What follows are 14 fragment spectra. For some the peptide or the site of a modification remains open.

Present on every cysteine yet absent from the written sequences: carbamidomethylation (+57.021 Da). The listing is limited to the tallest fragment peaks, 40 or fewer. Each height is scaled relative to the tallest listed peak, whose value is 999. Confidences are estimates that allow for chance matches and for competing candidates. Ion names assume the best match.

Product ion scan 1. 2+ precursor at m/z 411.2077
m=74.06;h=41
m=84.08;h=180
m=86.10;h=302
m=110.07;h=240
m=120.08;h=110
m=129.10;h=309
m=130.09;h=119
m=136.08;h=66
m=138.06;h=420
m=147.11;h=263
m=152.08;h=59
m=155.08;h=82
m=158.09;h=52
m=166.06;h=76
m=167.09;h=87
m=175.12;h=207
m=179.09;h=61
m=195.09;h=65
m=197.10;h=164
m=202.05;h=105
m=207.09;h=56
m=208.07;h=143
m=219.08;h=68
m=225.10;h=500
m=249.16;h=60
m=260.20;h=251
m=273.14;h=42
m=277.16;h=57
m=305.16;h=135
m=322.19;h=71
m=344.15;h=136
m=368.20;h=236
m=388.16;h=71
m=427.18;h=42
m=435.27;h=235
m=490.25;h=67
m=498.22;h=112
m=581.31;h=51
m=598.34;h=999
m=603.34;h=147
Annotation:
ion	m/z
y1	147.11
y2	260.20
y4	490.25
y5	603.34
b2	219.08
y1-H2O	129.10
y1-NH3	130.09
b2-CH4SO	155.08
b5-CH4SO	498.22
Imm-K-NH3	84.08
Imm-L/I	86.10
Ranked matches:
#1 AM[Oxidation]LDDIK	0.99

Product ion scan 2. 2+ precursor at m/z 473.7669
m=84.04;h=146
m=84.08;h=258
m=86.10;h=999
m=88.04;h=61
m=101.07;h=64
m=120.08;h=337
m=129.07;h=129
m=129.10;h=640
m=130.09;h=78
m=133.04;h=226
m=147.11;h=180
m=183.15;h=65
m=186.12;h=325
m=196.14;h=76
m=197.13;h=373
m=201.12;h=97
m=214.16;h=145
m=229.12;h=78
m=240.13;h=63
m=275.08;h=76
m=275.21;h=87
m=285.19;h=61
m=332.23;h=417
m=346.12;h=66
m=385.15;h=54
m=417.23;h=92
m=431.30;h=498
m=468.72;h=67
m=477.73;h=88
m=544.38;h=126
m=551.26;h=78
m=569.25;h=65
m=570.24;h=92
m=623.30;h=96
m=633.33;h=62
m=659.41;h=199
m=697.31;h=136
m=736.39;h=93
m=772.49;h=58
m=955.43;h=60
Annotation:
ion	m/z
y1	147.11
y2	275.21
y4	431.30
y6	659.41
y1-H2O	129.10
y1-NH3	130.09
internal GVK	285.19
Imm-E-H2O	84.04
Imm-K-NH3	84.08
Imm-L/I	86.10
Ranked matches:
#1 ESALN[Deamidated]GVKK	0.90

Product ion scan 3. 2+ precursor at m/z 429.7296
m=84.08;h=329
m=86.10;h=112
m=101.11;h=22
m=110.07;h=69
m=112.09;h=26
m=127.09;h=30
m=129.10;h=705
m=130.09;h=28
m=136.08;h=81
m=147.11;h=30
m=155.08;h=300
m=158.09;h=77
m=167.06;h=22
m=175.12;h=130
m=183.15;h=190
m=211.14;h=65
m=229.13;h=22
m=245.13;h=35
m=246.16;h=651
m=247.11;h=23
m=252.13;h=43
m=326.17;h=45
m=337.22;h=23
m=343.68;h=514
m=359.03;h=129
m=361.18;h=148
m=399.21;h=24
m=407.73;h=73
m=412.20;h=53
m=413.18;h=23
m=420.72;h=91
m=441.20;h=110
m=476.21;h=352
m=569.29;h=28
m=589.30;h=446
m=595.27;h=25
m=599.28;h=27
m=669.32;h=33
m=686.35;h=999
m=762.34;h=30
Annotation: nothing assigned
Ranked matches: unidentified

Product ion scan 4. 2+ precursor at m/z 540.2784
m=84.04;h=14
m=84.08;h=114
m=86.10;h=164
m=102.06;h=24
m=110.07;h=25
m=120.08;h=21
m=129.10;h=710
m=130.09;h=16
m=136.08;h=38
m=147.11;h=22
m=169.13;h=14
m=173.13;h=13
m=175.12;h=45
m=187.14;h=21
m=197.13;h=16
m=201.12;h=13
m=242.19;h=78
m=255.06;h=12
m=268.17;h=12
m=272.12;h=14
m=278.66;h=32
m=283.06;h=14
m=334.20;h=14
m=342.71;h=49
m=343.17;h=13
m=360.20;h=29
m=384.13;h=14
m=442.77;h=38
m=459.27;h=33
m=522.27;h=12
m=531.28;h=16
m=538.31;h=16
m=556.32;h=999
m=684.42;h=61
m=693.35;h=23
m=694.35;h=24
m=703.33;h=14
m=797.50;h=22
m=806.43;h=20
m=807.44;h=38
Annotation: nothing assigned
Ranked matches: not identified

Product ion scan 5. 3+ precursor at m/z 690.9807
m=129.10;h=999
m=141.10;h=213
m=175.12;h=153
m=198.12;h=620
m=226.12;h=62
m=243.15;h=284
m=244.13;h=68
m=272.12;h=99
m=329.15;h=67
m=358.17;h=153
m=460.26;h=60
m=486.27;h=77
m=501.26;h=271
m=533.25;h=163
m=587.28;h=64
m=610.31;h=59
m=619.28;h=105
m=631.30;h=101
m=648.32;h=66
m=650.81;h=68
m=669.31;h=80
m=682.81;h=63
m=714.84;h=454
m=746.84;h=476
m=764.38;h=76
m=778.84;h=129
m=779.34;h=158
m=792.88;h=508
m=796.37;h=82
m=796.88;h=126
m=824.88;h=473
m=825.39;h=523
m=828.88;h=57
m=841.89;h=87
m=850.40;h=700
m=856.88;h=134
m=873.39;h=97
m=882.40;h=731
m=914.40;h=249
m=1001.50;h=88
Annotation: nothing assigned
Ranked matches: no peptide assigned

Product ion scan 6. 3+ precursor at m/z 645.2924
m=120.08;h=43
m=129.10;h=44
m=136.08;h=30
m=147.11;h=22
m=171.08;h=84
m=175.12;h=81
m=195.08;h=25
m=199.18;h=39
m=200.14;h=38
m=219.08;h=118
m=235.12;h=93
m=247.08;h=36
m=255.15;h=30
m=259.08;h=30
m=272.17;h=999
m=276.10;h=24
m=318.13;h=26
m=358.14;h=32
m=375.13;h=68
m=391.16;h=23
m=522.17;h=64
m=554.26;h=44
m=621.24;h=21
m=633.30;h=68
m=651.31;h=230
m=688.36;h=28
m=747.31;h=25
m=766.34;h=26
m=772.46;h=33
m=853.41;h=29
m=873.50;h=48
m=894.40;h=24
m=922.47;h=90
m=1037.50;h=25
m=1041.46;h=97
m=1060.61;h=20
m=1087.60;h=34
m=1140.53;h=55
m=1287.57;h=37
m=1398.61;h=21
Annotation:
ion	m/z
y1	175.12
y2	272.17
y6	688.36
y8	922.47
y9	1037.50
b2	247.08
b3	375.13
b4	522.17
b5	621.24
y2-NH3	255.15
a2	219.08
internal PH	235.12
internal QM[Oxidation]	276.10
internal FQD	391.16
internal PHTSLD	651.31
Imm-F	120.08
Ranked matches:
#1 DMQM[Oxidation]VFQDPHTSLDPR picked at isotope +1	0.98

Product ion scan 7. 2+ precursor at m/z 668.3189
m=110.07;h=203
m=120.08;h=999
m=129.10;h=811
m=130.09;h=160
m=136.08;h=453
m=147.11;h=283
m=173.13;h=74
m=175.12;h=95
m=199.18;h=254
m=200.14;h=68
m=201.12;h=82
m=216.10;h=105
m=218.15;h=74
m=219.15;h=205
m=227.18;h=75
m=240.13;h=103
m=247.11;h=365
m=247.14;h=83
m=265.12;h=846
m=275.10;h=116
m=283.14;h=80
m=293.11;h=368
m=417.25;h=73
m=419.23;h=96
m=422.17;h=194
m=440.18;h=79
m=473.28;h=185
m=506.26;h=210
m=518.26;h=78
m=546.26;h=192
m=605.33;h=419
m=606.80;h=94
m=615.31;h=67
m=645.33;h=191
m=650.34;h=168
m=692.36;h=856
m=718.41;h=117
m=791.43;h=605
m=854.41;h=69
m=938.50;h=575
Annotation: nothing assigned
Ranked matches: unknown

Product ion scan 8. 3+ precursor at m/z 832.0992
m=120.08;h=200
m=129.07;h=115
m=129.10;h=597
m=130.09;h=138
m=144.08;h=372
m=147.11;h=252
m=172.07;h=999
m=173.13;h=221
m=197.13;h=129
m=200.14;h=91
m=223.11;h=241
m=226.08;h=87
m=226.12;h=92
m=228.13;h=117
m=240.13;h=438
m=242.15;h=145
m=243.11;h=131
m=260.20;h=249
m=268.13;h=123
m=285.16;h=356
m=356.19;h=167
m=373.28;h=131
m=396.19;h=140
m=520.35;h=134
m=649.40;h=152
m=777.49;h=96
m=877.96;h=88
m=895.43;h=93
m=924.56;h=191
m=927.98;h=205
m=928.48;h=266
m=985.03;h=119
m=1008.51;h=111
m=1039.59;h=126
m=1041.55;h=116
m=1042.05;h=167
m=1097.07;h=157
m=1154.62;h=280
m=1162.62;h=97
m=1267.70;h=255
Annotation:
ion	m/z
y1	147.11
y2	260.20
y3	373.28
y4	520.35
y5	649.40
y6	777.49
y7	924.56
y8	1039.59
y9	1154.62
y10	1267.70
y14 2+	877.96
y15 2+	928.48
y16 2+	985.03
y17 2+	1042.05
y19 2+	1162.62
y1-H2O	129.10
y1-NH3	130.09
y18-H2O 2+	1097.07
internal LQN	356.19
Imm-F	120.08
Ranked matches:
#1 [Acetyl]-QLQNLTEN[Deamidated]DKLDDFKEFLLK	0.55
#2 [Acetyl]-QLQNLTENDKLDDFKEFLLK picked at isotope +1	0.15
#3 [Acetyl]-Q[Deamidated]LQNLTENDKLDDFKEFLLK	0.10
#4 [Acetyl]-QLQN[Deamidated]LTENDKLDDFKEFLLK	0.05
#5 something else	0.15
The 1 Da shift has two readings: isotope or deamidation.

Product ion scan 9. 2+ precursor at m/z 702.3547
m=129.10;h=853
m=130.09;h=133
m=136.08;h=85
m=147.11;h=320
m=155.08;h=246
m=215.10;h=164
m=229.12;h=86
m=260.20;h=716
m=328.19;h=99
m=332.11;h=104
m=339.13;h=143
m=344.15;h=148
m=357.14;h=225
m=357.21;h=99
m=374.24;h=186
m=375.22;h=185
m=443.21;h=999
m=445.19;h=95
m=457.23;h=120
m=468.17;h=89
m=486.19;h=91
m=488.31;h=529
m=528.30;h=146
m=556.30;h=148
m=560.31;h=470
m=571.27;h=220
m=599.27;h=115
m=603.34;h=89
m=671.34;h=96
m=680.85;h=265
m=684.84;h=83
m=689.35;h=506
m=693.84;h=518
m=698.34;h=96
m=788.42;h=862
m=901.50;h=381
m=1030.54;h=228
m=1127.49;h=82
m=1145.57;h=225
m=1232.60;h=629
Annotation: nothing assigned
Ranked matches: none found

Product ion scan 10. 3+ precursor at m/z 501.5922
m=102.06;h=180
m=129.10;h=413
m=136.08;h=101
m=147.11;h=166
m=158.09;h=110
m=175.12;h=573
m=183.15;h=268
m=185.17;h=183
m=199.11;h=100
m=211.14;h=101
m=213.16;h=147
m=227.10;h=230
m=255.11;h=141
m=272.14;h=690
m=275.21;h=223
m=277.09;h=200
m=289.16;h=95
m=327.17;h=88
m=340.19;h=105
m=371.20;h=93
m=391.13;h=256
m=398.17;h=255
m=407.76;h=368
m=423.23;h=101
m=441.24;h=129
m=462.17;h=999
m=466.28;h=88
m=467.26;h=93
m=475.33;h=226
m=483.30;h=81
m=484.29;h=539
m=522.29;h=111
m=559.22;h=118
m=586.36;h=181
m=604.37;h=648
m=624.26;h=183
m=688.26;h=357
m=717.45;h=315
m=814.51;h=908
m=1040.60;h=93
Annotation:
ion	m/z
y1	147.11
y2	275.21
y4	475.33
y5	604.37
y6	717.45
y7	814.51
y7 2+	407.76
y9	1040.60
b2	277.09
b3	391.13
b4	462.17
b5	559.22
b6	688.26
y1-H2O	129.10
y5-H2O	586.36
b4-CH4SO	398.17
b6-CH4SO	624.26
internal PI-CO	183.15
internal PE-CO	199.11
internal PI	211.14
internal PE	227.10
internal EPI	340.19
internal PIET	441.24
Imm-E	102.06
Ranked matches:
#1 M[Oxidation]ENAPEPIETVKK picked at isotope +1	0.99

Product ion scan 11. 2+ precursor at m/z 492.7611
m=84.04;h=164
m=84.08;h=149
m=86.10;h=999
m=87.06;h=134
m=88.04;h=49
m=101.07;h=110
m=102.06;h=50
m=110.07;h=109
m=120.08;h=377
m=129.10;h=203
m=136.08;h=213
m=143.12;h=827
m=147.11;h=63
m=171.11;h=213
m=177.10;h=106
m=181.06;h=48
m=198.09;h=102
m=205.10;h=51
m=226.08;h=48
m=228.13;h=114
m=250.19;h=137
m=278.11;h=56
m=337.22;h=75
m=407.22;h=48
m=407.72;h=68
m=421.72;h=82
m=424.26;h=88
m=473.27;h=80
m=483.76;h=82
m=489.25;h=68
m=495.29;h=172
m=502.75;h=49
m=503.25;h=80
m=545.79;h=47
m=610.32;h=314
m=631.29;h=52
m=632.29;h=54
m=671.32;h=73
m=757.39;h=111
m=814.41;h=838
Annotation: nothing assigned
Ranked matches: none found

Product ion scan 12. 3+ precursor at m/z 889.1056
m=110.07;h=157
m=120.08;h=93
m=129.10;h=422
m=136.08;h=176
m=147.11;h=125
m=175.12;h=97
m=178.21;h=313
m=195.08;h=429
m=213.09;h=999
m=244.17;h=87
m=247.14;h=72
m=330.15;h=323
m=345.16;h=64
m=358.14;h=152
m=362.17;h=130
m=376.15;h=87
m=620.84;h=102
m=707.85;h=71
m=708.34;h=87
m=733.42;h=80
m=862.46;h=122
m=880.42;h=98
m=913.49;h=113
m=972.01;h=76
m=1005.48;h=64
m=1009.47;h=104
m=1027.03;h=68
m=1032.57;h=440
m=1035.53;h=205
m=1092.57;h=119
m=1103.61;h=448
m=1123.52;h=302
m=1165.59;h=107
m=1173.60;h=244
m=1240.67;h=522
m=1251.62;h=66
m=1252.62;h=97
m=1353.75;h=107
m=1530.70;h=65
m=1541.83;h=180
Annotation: nothing assigned
Ranked matches: unassigned

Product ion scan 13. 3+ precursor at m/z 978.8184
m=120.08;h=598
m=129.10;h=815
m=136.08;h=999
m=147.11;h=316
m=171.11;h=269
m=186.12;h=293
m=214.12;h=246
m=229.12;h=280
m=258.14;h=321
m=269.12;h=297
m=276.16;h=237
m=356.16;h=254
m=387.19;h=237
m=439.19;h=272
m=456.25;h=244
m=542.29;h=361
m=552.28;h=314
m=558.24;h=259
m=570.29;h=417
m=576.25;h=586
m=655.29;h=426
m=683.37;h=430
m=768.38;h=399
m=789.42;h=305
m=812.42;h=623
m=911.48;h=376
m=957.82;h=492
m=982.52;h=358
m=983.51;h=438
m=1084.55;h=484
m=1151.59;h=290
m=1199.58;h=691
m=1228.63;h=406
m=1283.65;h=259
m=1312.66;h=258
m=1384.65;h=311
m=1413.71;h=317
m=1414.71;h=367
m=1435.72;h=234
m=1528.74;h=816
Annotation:
ion	m/z
y1	147.11
y2	276.16
y5	655.29
y6	768.38
y8	983.51
y9	1084.55
y10	1199.58
y11	1312.66
y12	1413.71
y13	1528.74
b4	269.12
b5	356.16
b7	570.29
b8	683.37
b9	812.42
b10	911.48
b11	982.52
y1-H2O	129.10
y2-H2O	258.14
y3-H2O	387.19
b6-H2O	439.19
b7-H2O	552.28
b13-CH4SO	1228.63
a7	542.29
internal VA	171.11
internal EV	229.12
Imm-Y	136.08
y12 M+1	1414.71
Ranked matches:
#1 PGGGSTLIEVAM[Oxidation]YLDTIDTSKLSYEEK picked at isotope +1	0.99

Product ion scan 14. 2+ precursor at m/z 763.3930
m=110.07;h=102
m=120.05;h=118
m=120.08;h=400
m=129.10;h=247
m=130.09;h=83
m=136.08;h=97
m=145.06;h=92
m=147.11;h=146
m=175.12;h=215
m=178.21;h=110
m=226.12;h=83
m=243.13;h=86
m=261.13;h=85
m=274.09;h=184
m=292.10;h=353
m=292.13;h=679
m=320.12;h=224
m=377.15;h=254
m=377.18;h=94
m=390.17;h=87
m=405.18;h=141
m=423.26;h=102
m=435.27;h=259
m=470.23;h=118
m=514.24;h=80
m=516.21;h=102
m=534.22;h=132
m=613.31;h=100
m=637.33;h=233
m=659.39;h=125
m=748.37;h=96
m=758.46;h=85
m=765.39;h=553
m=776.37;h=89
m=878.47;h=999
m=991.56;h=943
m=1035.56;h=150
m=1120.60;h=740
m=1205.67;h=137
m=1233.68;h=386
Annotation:
ion	m/z
y1	175.12
y3	435.27
y5	637.33
y6	765.39
y7	878.47
y8	991.56
y9	1120.60
y10	1233.68
b2	145.06
b3	292.10
b4	405.18
b5	534.22
y6-NH3	748.37
b3-H2O	274.09
b5-CH4SO	470.23
b5-H2O	516.21
a4	377.18
internal LE	243.13
internal M[Oxidation]L	261.13
internal M[Oxidation]LE	390.17
Imm-F	120.08
Ranked matches:
#1 GSM[Oxidation]LEIIQSDFIR picked at isotope +1	0.99

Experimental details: The material is from Borreliella burgdorferi.